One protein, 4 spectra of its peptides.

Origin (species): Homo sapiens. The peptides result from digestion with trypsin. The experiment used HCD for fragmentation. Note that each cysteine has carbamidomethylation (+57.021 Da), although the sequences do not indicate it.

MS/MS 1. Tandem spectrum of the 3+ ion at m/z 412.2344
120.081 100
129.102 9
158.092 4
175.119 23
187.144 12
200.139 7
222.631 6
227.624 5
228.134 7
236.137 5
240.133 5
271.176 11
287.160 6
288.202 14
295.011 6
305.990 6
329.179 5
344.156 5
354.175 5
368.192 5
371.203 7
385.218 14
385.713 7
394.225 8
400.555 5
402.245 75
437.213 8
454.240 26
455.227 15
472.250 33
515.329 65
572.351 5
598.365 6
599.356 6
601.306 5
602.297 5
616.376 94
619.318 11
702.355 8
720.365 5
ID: KQNTFTLNLR
Est. probability: 99%
Assignments:
120.08: b(2)-18^2
616.38: y(5)
402.25: y(3)
515.33: y(4)
472.25: b(4)
454.24: b(4)-18
175.12: y(1)
455.23: b(4)-17
385.22: y(3)-17
288.20: y(2)
619.32: b(5)
271.18: y(2)-17
702.36: b(6)-18
371.20: b(3)
200.14: internal LN-28
228.13: internal LN
598.37: y(5)-18
602.30: b(5)-17
344.16: internal QNT
329.18: internal TLN
240.13: b(2)-17
720.37: b(6)
354.18: b(3)-17
601.31: b(5)-18
227.62: b(4)-18^2
158.09: y(1)-17

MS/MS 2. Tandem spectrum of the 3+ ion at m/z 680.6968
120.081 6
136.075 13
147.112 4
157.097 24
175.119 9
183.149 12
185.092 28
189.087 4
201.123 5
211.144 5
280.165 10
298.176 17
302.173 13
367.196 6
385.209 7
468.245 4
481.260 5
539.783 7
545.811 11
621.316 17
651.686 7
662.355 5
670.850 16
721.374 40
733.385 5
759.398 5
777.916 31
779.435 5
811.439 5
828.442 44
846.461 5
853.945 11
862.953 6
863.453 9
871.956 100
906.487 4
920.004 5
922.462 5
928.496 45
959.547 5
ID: SPLSTLTVYYSPETIGRR
Est. probability: 99%
Assignments:
871.96: y(15)^2
928.50: y(16)^2
828.44: y(14)^2
721.37: y(12)^2
777.92: y(13)^2
185.09: b(2)
157.10: a(2)
298.18: b(3)
621.32: y(10)^2
670.85: y(11)^2
302.17: internal LST
136.08: Imm-Y
183.15: internal PL-28
280.17: b(3)-18
863.45: y(15)-18^2 13C
175.12: y(1)
385.21: b(4)
651.69: y(17)^3
539.78: y(9)^2
862.95: y(15)-18^2
367.20: b(4)-18
211.14: internal PL
811.44: y(7)-17
201.12: internal LS
189.09: internal ST
468.25: b(5)-18

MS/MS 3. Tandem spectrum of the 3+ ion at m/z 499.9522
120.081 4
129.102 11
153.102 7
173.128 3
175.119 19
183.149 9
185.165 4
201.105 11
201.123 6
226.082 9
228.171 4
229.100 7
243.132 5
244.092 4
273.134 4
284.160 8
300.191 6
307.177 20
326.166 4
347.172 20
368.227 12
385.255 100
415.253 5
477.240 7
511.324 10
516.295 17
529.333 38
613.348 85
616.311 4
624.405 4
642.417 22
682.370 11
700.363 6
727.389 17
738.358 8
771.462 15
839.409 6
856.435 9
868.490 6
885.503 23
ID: KVTTVIQ[+0.9840]NPMPIR
Est. probability: 99%
Assignments:
385.26: y(3)
613.35: y(5)
529.33: b(5)
885.50: b(8)
642.42: b(6)
307.18: y(5)^2
175.12: y(1)
727.39: y(6)
516.30: y(4)
771.46: b(7)
368.23: y(3)-17
201.11: internal PM-28
511.32: b(5)-18
856.44: y(7)
229.10: internal PM
201.12: internal VT
839.41: y(7)-17
415.25: internal TTVI
243.13: internal IQ[+0.9840]
244.09: internal Q[+0.9840]N
624.41: b(6)-18
228.17: b(2)
173.13: internal VT-28

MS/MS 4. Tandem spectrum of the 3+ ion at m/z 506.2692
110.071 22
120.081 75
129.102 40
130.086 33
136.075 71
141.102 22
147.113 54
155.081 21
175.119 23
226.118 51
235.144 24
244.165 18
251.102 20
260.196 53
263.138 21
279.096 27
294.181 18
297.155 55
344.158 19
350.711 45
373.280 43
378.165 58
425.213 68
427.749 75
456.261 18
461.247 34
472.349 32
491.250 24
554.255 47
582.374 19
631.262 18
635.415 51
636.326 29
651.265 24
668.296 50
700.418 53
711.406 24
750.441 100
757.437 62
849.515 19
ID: PQAQENVDYVILK
Est. probability: 99%
Assignments:
750.44: y(6)
136.08: Imm-Y
425.21: b(4)
378.17: internal VDY
297.16: b(3)
147.11: y(1)
260.20: y(2)
635.42: y(5)
226.12: b(2)
668.30: b(6)
554.26: b(5)
373.28: y(3)
129.10: y(1)-18
130.09: y(1)-17
472.35: y(4)
279.10: internal DY
235.14: internal YV-28
491.25: internal DYVI
263.14: internal YV
251.10: internal DY-28

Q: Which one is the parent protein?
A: B-cell receptor CD22 (CD22, P20273).

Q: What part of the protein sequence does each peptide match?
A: KQNTFTLNLR (288-297), KVTTVIQNPMPIR (421-433), SPLSTLTVYYSPETIGRR (670-687), PQAQENVDYVILK (834-846).

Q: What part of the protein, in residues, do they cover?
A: Coverage = 54/847 residues = 6%.